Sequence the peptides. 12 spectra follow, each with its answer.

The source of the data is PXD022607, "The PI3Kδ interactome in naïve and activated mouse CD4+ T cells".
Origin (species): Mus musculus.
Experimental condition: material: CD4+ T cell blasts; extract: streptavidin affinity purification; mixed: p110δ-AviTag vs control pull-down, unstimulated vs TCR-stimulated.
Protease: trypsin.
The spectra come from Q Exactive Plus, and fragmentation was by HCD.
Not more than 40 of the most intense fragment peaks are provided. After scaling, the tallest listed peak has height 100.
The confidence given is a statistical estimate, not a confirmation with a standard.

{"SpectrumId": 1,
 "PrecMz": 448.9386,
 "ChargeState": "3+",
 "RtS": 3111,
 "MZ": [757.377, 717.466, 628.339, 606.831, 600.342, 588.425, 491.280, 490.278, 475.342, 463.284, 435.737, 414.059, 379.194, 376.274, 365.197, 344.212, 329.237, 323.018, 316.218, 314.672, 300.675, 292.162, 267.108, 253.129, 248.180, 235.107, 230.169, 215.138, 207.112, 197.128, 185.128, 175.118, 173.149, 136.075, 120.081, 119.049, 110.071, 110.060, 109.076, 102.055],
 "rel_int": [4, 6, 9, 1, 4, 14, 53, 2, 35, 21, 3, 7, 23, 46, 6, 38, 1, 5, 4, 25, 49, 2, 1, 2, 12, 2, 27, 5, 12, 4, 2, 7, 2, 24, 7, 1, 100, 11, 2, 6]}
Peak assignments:
| m/z | ion |
|---|---|
| 376.27 | y_1 |
| 475.34 | y_2 |
| 588.43 | y_3 |
| 717.47 | y_4 |
| 344.21 | b_1 |
| 491.28 | b_2 |
| 628.34 | b_3 |
| 314.67 | b_3^2 |
| 757.38 | b_4 |
| 379.19 | b_4^2 |
| 435.74 | b_5^2 |
| 316.22 | a_1 |
| 463.28 | a_2 |
| 600.34 | a_3 |
| 267.11 | internal HE |
| 102.06 | imm(E) |
| 110.07 | imm(H) |
| 120.08 | imm(F) |
| 230.17 | tag ion |
Best candidate: (+229.16)-NFHELVK(+229.16) [99%]

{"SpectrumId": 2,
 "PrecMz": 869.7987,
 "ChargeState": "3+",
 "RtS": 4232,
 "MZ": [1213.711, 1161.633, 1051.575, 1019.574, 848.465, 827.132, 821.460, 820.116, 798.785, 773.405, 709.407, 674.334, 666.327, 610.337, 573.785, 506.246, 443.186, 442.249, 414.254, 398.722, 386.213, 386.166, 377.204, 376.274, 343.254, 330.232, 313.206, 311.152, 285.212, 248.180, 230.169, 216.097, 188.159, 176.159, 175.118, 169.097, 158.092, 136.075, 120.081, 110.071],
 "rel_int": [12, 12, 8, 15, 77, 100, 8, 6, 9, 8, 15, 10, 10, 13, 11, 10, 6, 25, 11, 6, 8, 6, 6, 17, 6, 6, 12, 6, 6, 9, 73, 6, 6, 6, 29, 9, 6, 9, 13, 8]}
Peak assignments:
| m/z | ion |
|---|---|
| 175.12 | y_1 |
| 1051.58 | y_17^2 |
| 377.20 | b_1 |
| 506.25 | b_2 |
| 674.33 | b_4 |
| 773.41 | b_5 |
| 158.09 | y_1-NH3 |
| 1213.71 | y_8-CH4SO |
| 1019.57 | y_17-CH4SO^2 |
| 442.25 | b_2-CH4SO |
| 610.34 | b_4-CH4SO |
| 709.41 | b_5-CH4SO |
| 848.47 | precursor-CH4SO^3 |
| 230.17 | tag ion |
Best candidate: (+229.16)-M(+15.99)EPAVSSQAAIEELK(+229.16)M(+15.99)QVR [90%]

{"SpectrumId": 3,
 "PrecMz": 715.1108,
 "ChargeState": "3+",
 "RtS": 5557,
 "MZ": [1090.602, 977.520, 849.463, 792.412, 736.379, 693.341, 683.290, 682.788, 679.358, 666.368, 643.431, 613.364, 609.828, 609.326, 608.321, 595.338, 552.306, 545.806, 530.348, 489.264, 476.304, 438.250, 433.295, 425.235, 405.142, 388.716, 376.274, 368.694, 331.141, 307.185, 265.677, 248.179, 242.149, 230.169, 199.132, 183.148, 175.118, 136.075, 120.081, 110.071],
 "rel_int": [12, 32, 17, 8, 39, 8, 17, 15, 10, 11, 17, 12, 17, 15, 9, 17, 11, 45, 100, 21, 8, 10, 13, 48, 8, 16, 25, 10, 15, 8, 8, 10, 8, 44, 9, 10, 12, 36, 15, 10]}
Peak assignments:
| m/z | ion |
|---|---|
| 376.27 | y_1 |
| 433.30 | y_2 |
| 530.35 | y_3 |
| 265.68 | y_3^2 |
| 643.43 | y_4 |
| 608.32 | b_3 |
| 679.36 | b_4 |
| 736.38 | b_5 |
| 849.46 | b_6 |
| 977.52 | b_7 |
| 1090.60 | b_8 |
| 242.15 | internal LQ |
| 136.08 | imm(Y) |
| 230.17 | tag ion |
Best candidate: (+229.16)-NTYAGLQLVVVILPGK(+229.16) [99%]

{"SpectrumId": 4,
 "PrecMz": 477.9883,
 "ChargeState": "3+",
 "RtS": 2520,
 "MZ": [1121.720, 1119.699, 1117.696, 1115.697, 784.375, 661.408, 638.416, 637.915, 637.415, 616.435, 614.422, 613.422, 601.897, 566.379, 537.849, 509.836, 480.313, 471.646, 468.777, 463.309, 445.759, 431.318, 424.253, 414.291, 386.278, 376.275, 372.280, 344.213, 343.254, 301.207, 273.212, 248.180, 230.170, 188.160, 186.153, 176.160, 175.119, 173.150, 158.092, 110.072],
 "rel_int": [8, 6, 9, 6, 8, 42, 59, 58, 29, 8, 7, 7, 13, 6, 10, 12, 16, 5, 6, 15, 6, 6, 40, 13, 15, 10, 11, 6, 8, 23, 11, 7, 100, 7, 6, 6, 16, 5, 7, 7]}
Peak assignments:
| m/z | ion |
|---|---|
| 376.28 | y_1 |
| 463.31 | y_2 |
| 661.41 | y_4 |
| 509.84 | y_5^2 |
| 566.38 | y_6^2 |
| 301.21 | b_1 |
| 414.29 | b_2 |
| 386.28 | b_3^2 |
| 273.21 | a_1 |
| 230.17 | tag ion |
Best candidate: (+229.16)-AIK(+229.16)PTSK(+229.16) [99%]

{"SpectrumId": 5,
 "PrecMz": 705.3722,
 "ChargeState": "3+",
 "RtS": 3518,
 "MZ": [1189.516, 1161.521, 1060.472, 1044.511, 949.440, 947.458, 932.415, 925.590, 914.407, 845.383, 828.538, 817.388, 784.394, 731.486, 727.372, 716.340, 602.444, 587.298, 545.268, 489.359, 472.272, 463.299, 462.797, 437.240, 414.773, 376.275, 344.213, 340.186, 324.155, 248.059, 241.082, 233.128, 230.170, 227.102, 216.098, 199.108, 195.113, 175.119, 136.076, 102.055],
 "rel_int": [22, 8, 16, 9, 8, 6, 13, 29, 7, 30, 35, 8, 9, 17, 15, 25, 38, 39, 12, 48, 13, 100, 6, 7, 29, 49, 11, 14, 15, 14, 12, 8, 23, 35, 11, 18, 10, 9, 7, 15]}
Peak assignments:
| m/z | ion |
|---|---|
| 376.28 | y_1 |
| 489.36 | y_2 |
| 602.44 | y_3 |
| 731.49 | y_4 |
| 828.54 | y_5 |
| 414.77 | y_5^2 |
| 925.59 | y_6 |
| 463.30 | y_6^2 |
| 344.21 | b_1 |
| 472.27 | b_2 |
| 587.30 | b_3 |
| 716.34 | b_4 |
| 845.38 | b_5 |
| 932.42 | b_6 |
| 1060.47 | b_7 |
| 1189.52 | b_8 |
| 914.41 | b_6-H2O |
| 817.39 | a_5 |
| 1161.52 | a_8 |
| 195.11 | internal PP |
| 199.11 | internal EP-CO |
| 216.10 | internal SQ |
| 227.10 | internal EP |
| 324.16 | internal EPP |
| 340.19 | internal PEL |
| 437.24 | internal PPEL |
| 102.06 | imm(E) |
| 230.17 | tag ion |
Best candidate: (+229.16)-NQDEESQEPPELLK(+229.16) [99%]

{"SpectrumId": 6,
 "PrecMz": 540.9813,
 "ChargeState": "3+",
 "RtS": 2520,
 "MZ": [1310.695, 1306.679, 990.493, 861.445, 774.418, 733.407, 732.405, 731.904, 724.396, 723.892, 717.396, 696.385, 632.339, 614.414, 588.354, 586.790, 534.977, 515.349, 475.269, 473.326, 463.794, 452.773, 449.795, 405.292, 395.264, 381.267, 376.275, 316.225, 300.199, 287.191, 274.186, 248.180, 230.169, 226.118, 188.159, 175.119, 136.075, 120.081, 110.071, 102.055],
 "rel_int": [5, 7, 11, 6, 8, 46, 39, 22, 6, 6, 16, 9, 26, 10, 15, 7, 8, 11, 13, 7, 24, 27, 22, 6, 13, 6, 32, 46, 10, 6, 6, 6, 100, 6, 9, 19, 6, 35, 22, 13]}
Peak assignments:
| m/z | ion |
|---|---|
| 376.28 | y_1 |
| 316.23 | y_3^2 |
| 452.77 | y_6^2 |
| 287.19 | b_1 |
| 475.27 | b_3 |
| 588.35 | b_4 |
| 717.40 | b_5 |
| 774.42 | b_6 |
| 861.45 | b_7 |
| 990.49 | b_8 |
| 515.35 | y_2-NH3 |
| 614.41 | y_3-NH3 |
| 534.98 | precursor-H2O^3 |
| 102.06 | imm(E) |
| 230.17 | tag ion |
Best candidate: (+229.16)-GSTLEGSEVRK(+229.16) [99%]

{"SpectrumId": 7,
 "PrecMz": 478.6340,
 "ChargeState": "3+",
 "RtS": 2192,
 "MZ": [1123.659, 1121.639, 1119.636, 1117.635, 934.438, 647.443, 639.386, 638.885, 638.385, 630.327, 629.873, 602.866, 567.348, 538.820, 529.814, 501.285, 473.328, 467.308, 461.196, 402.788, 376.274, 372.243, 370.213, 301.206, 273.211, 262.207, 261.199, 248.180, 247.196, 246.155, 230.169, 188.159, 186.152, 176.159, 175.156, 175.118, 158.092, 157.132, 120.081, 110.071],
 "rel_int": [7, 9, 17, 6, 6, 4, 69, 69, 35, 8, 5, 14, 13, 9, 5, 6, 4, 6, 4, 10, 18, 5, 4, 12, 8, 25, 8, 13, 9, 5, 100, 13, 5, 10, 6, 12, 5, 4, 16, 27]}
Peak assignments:
| m/z | ion |
|---|---|
| 376.27 | y_1 |
| 402.79 | y_3^2 |
| 467.31 | y_4^2 |
| 567.35 | y_6^2 |
| 301.21 | b_1 |
| 372.24 | b_2 |
| 501.29 | b_3 |
| 630.33 | b_4 |
| 529.81 | b_6^2 |
| 273.21 | a_1 |
| 230.17 | tag ion |
Best candidate: (+229.16)-AAEEAK(+229.16)K(+229.16) [90%]

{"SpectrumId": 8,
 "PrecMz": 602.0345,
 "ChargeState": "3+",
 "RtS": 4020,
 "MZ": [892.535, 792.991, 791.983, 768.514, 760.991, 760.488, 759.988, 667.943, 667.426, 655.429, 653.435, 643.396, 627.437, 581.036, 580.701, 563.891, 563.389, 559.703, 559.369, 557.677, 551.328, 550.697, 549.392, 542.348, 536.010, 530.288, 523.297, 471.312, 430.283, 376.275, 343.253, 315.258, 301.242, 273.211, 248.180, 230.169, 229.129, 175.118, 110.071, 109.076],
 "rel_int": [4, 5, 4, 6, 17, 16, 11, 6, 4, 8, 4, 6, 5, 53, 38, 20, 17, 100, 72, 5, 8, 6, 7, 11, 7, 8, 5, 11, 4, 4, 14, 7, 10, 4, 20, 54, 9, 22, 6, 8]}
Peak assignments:
| m/z | ion |
|---|---|
| 175.12 | y_1 |
| 343.25 | b_1 |
| 471.31 | b_2 |
| 542.35 | b_3 |
| 655.43 | b_4 |
| 768.51 | b_5 |
| 563.39 | b_6^2 |
| 315.26 | a_1 |
| 627.44 | a_4 |
| 580.70 | precursor-CH4SO^3 |
| 230.17 | tag ion |
| 563.89 | b_6^2 M+1 |
| 581.04 | precursor-CH4SO^3 M+1 |
Best candidate: (+229.16)-LQAILK(+229.16)PM(+15.99)M(+15.99)LR [99%]

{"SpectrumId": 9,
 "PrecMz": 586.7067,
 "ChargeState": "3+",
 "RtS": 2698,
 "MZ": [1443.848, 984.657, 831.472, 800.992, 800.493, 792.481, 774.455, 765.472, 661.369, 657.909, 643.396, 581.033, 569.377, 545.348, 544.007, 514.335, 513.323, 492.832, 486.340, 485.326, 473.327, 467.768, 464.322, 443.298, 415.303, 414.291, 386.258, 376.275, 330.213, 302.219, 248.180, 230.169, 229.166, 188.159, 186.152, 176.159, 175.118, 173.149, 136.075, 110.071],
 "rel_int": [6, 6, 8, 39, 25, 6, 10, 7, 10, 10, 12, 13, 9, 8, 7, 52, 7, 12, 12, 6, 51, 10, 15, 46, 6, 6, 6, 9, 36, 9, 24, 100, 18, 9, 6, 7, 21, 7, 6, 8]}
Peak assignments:
| m/z | ion |
|---|---|
| 376.28 | y_1 |
| 473.33 | y_2 |
| 464.32 | y_4^2 |
| 984.66 | y_5 |
| 492.83 | y_5^2 |
| 657.91 | y_8^2 |
| 545.35 | b_3 |
| 774.46 | b_5 |
| 831.47 | b_6 |
| 643.40 | b_8^2 |
| 581.03 | precursor-NH3^3 |
| 230.17 | tag ion |
Best candidate: (+229.16)-TITTQGPK(+229.16)PK(+229.16) [99%]

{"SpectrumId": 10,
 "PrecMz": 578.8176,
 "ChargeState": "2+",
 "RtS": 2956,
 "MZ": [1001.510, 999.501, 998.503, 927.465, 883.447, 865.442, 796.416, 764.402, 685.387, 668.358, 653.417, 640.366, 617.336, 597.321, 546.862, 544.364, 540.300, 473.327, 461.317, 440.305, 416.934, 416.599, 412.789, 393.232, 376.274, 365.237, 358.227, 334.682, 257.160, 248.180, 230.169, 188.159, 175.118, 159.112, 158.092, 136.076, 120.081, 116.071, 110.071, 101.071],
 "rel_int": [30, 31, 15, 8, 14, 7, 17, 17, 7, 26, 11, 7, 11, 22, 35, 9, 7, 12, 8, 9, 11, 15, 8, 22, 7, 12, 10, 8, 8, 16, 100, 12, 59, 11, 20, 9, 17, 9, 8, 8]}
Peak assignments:
| m/z | ion |
|---|---|
| 175.12 | y_1 |
| 617.34 | y_6 |
| 764.40 | y_7 |
| 393.23 | b_1 |
| 540.30 | b_2 |
| 597.32 | b_3 |
| 668.36 | b_4 |
| 796.42 | b_5 |
| 883.45 | b_6 |
| 158.09 | y_1-NH3 |
| 257.16 | y_2-NH3 |
| 865.44 | b_6-H2O |
| 365.24 | a_1 |
| 640.37 | a_4 |
| 101.07 | imm(Q) |
| 120.08 | imm(F) |
| 136.08 | imm(Y) |
| 230.17 | tag ion |
Best candidate: (+229.16)-YFGAQSVR [99%]

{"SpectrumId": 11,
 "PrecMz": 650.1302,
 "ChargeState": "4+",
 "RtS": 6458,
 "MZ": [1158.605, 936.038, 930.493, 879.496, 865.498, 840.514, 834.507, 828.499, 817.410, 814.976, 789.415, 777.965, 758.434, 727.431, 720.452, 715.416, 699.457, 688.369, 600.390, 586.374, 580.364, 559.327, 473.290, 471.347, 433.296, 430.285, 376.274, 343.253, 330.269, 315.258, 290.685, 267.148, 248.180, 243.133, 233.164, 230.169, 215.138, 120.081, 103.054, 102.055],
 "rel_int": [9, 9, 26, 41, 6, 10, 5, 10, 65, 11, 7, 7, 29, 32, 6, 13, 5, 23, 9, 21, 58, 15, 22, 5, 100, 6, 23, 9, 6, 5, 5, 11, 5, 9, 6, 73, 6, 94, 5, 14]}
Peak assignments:
| m/z | ion |
|---|---|
| 376.27 | y_1 |
| 433.30 | y_2 |
| 580.36 | y_3 |
| 290.69 | y_3^2 |
| 727.43 | y_4 |
| 840.51 | y_5 |
| 720.45 | y_8^2 |
| 777.97 | y_9^2 |
| 834.51 | y_10^2 |
| 343.25 | b_1 |
| 430.29 | b_2 |
| 559.33 | b_3 |
| 688.37 | b_4 |
| 817.41 | b_5 |
| 930.49 | b_6 |
| 1158.61 | b_8 |
| 758.43 | b_9^2 |
| 814.98 | b_10^2 |
| 879.50 | b_11^2 |
| 936.04 | b_12^2 |
| 315.26 | a_1 |
| 789.42 | a_5 |
| 215.14 | internal EL-CO |
| 243.13 | internal EL |
| 471.35 | internal K(+229.16)L |
| 473.29 | internal DK(+229.16) |
| 586.37 | internal LDK(+229.16) |
| 600.39 | internal K(+229.16)LE |
| 699.46 | internal LLDK(+229.16) |
| 715.42 | internal DK(+229.16)LE |
| 102.06 | imm(E) |
| 120.08 | imm(F) |
| 230.17 | tag ion |
Best candidate: (+229.16)-LSEEELLDK(+229.16)LEIFFGK(+229.16) [99%]

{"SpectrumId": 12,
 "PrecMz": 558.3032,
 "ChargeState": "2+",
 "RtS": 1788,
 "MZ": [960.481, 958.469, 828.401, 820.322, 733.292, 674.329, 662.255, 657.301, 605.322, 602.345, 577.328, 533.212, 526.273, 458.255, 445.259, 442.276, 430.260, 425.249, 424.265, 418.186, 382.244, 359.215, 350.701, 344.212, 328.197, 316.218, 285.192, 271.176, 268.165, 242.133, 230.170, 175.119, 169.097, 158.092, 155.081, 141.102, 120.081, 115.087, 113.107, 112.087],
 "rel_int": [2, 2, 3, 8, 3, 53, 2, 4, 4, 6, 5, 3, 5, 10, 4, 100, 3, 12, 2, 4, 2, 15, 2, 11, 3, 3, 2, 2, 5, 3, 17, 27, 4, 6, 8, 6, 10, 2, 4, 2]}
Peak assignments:
| m/z | ion |
|---|---|
| 175.12 | y_1 |
| 442.28 | y_4 |
| 344.21 | b_1 |
| 445.26 | b_2 |
| 674.33 | b_4 |
| 828.40 | b_6 |
| 158.09 | y_1-NH3 |
| 271.18 | y_2-NH3 |
| 328.20 | y_3-NH3 |
| 424.27 | y_4-H2O |
| 425.25 | y_4-NH3 |
| 657.30 | b_4-NH3 |
| 316.22 | a_1 |
| 155.08 | internal PG |
| 268.17 | internal PGL |
| 112.09 | imm(R-NH3) |
| 230.17 | tag ion |
Best candidate: (+229.16)-NTNDPGLR [98%]